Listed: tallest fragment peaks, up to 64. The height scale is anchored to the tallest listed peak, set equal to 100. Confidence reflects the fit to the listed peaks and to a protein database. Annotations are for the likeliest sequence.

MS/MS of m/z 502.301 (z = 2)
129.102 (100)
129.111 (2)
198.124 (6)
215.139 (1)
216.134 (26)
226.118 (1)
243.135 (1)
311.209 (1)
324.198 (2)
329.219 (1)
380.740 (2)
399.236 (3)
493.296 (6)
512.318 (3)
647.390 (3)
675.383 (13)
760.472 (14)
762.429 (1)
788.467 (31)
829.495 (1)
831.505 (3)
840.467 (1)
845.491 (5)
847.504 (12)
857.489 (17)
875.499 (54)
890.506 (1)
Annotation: no ion series assigned
Peptide: no reliable match
Neutral mass: 1002.587 Da

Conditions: Sample details: run type: standard; material: synthetic tryptic peptide pool. Recorded with HCD fragmentation (instrument: Orbitrap Fusion ETD). These are synthetic peptides, not a digest.